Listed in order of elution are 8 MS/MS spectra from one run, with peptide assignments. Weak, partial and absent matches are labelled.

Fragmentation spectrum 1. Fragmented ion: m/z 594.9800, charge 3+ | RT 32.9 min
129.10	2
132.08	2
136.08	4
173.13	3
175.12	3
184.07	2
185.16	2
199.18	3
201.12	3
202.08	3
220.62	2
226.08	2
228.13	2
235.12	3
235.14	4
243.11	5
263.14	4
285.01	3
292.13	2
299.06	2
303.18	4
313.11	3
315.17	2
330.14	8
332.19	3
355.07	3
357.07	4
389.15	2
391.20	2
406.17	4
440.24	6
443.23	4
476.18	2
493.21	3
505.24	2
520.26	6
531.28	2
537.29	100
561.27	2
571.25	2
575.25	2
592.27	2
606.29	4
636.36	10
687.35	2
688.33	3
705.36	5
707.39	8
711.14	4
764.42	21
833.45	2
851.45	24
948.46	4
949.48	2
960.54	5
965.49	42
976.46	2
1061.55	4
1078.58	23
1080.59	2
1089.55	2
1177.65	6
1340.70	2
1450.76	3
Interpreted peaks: y1 = 175.12; y2 = 303.18; y3 = 440.24; y3^2 = 220.62; y4 = 537.29; y5 = 636.36; y6 = 707.39; y7 = 764.42; y8 = 851.45; y9 = 965.49; y10 = 1078.58; y11 = 1177.65; y12 = 1340.70; b2 = 201.12; b3 = 315.17; b4 = 443.23; b5 = 606.29; b6 = 705.36; y4-17 = 520.26; y8-18 = 833.45; y9-17 = 948.46; y10-17 = 1061.55; y10-17^2 = 531.28; y13-18 = 1450.76; b6-18 = 687.35; b6-17 = 688.33; a2 = 173.13; internal-SN-18 = 184.07; internal-SN = 202.08; internal-IN = 228.13; internal-PH = 235.12; internal-YV-28 = 235.14; internal-NQ = 243.11; internal-YV = 263.14; internal-QY = 292.13; internal-SNQ = 330.14; internal-QYV = 391.20; internal-NQY = 406.17; internal-SNQY = 493.21; internal-NQYV = 505.24; imm Y = 136.08
Rank 1: LSNQYVINSGAVPHQR (near certain)
Bond coverage: 14 of 15
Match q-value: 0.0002
Organism: Candida albicans

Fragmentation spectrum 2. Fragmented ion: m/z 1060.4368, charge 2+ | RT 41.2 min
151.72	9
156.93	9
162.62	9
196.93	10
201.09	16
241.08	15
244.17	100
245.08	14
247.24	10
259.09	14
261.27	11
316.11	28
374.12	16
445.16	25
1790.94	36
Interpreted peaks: y2 = 244.17; b2 = 201.09; b3 = 316.11; b4 = 445.16; internal-EE-18 = 241.08; internal-ED = 245.08; internal-EE = 259.09; internal-EDE = 374.12
Rank 1: AEDEEEDEGEIDETGLDPK (toss-up)

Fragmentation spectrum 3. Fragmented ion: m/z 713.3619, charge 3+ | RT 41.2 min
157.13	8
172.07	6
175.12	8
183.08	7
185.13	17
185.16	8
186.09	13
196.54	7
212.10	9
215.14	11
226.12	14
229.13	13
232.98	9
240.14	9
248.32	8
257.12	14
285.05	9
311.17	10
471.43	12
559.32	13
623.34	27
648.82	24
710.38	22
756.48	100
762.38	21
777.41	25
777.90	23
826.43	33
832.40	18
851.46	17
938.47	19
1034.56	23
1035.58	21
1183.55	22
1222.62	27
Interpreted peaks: y6 = 756.48; y8 = 1034.56; y10 = 1222.62; y14^2 = 826.43; b3 = 186.09; b4 = 257.12; a4 = 229.13
Rank 1: GAGAMVVGIC[Carbamidomethyl]STYDPEKVRK (very likely)
Bond coverage: 6 of 19
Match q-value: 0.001
Organism: Candida albicans

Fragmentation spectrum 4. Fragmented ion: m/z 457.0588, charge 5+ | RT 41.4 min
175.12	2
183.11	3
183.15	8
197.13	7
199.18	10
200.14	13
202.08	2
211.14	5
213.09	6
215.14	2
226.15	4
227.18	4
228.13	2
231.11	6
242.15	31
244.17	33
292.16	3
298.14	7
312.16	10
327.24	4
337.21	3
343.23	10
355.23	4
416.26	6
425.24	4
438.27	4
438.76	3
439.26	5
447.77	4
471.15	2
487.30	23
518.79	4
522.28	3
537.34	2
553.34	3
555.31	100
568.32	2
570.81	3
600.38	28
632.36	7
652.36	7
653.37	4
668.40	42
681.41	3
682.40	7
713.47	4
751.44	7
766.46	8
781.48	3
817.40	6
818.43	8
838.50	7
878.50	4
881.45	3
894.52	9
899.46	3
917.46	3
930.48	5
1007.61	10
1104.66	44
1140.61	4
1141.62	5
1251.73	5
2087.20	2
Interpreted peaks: y6 = 766.46; y7 = 894.52; y7^2 = 447.77; y8 = 1007.61; y9 = 1104.66; y10 = 1251.73; b8 = 917.46; y3-17^2 = 200.14; y7-17^2 = 439.26; b8-18 = 899.46; a2 = 215.14
Rank 1: EIEKSTQTIFPLQNVHIRK (very likely)
Bond coverage: 6 of 18
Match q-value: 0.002
Organism: Candida albicans

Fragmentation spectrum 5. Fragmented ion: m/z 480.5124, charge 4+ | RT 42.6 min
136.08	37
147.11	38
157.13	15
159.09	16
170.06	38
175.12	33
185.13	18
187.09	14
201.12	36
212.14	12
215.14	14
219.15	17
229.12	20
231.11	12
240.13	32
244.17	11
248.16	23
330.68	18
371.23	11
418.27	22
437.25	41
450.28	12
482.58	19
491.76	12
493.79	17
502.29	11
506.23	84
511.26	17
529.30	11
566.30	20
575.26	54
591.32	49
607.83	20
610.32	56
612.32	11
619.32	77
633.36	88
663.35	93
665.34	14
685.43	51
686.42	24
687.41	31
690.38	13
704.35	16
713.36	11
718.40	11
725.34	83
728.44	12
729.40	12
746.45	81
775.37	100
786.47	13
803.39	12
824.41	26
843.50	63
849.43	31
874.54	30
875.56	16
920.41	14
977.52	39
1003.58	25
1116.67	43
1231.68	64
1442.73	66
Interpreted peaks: y1 = 147.11; y2 = 248.16; y4 = 418.27; y6 = 633.36; y7 = 746.45; y8 = 874.54; y9 = 1003.58; y9^2 = 502.29; y10 = 1116.67; y11 = 1231.68; b5^2 = 231.11; b6 = 575.26; y4-17^2 = 201.12; y5-17 = 529.30; y9-17^2 = 493.79; y11-17^2 = 607.83; b6-64 = 511.26; internal-LEK = 371.23
Rank 1: GAM[Oxidation]KGNIDLEKLSQGLTK (near certain)
Bond coverage: 11 of 17
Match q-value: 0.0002
Organism: Candida albicans

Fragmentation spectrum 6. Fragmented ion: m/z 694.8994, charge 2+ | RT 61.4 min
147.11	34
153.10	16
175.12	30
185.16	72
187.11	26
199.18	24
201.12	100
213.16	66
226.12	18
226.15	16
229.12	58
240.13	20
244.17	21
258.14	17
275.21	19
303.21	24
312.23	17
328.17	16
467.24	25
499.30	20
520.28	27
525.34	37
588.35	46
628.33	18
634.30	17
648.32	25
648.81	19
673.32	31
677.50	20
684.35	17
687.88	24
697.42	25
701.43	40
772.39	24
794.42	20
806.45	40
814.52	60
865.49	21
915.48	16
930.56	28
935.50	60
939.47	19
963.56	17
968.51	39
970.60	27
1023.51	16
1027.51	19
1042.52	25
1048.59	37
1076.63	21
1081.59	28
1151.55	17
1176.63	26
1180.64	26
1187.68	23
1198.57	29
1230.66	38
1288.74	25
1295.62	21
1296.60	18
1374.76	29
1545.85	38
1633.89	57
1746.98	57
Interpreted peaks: y1 = 175.12; y7 = 806.45; y8 = 935.50; y10 = 1176.63; b2 = 213.16; a2 = 185.16
Rank 1: LVQIEYALNAVR (very likely)
Bond coverage: 4 of 11
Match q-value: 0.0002
Organism: Candida albicans

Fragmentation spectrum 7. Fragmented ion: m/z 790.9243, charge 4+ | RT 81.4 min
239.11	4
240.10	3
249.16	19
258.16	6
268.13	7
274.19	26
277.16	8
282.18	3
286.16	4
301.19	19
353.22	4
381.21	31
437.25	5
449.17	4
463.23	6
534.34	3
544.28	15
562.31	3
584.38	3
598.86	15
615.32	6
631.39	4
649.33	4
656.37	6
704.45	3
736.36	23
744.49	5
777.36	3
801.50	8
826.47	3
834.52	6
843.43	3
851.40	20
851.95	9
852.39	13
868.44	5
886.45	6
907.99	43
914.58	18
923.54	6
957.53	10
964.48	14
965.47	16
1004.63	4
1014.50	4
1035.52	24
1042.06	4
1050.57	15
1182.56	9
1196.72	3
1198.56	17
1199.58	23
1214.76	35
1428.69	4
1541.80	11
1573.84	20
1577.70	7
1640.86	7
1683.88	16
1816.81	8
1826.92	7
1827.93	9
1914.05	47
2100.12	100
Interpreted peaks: y3 = 301.19; y6 = 584.38; y8 = 834.52; y10 = 1004.63; y12 = 1214.76; b8 = 1014.50; b10 = 1199.58; b2-18 = 239.11; b2-17 = 240.10; b7-17 = 868.44; b10-17 = 1182.56; b13-18^2 = 777.36; b15-17 = 1816.81
Rank 1: QQPFRVEEQGWGEFDIPIAVHILGIPGK (very likely)
Bond coverage: 7 of 27
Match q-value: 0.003
Organism: Candida albicans

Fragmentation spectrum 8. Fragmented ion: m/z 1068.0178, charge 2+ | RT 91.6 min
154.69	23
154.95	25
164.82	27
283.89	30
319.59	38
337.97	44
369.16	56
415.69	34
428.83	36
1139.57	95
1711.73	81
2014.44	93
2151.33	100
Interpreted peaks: y9 = 1139.57; b3 = 369.16
Rank 1: [Gln->pyro-Glu]-QAWLIDSAQPDEVLEYFK (toss-up)

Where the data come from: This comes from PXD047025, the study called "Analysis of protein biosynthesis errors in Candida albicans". Sample species: Candida albicans. Protein digestion was performed with trypsin. MS used: Q Exactive.